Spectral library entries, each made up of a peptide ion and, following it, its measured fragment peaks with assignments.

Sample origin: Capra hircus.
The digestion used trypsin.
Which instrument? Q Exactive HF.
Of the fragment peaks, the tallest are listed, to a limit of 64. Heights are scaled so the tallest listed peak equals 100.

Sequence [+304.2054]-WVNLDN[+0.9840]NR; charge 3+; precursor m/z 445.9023
112.087 3 R-NH3 immonium
130.065 20
132.081 2
139.086 2
141.093 6
141.103 3
143.103 5
145.100 10
147.109 10
152.607 2
153.108 30
155.118 2
157.073 2
158.092 5 y1-NH3
159.091 29 W immonium
163.111 3
170.060 3
175.119 18 y1
183.113 3
184.112 2
185.055 2
187.087 5
200.139 6
201.180 5
203.184 3
214.118 4 int VN
219.191 3
221.194 2
225.102 2
227.109 6
229.115 12
232.151 2
238.082 3
245.111 2
246.148 3
254.124 2
255.109 6
272.135 22 y2-NH3
282.182 2
289.162 100 y2
304.225 4
305.208 10
315.141 4
358.184 5
359.167 2
362.230 8
369.151 2
374.230 3
386.178 3 y3-H2O
387.162 6 y3-NH3
404.189 27 y3
433.305 2
461.298 2
463.293 17 a1
490.289 2
491.288 36 b1
502.189 3 y4-NH3
519.216 13 y4
562.361 2 a2
590.357 7 b2
632.300 5 y5
704.398 6 b3
729.316 5 y6-NH3
746.343 5 y6
Match probability: 99%

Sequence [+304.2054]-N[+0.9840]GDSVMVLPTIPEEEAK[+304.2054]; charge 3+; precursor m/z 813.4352
104.053 25 M immonium
141.092 4
143.101 2
145.101 4
147.110 7
171.113 9 int PT-CO
181.097 34 int PT-H2O
199.108 27 int PT
201.182 8
203.122 2
203.184 6
205.191 2
219.192 7
221.194 6
223.201 3
227.103 15 int PE
284.198 3
294.182 13 int LPT-H2O
305.209 5 cleaved tag
312.192 4 int LPT
356.145 9 int PEE
380.691 6
389.696 4
420.236 13 b1
450.313 3
451.315 18 y1
455.216 5
485.188 7 int PEEE
503.769 10 y6^2
522.351 15 y2
556.229 3
591.281 2
592.285 18 b3
651.404 8
661.305 10 b4-H2O
678.314 3
679.316 22 b4
702.333 4
732.380 2
750.390 10 a5
759.371 2
760.374 14 b5-H2O
762.432 3 y4-H2O
777.383 8
778.385 67 b5
779.401 4
780.436 13 y4
786.343 3
788.352 3
881.432 8 a6
891.434 5
908.427 11
909.427 100 b6
980.500 7 a7
988.519 2 y6-H2O
1005.533 5
1006.533 49 y6
1007.503 11
1008.494 63 b7
1093.582 3 a8
1120.577 3
1121.578 26 b8
1301.673 4 b10-H2O
1317.717 7 y9
Match probability: 99%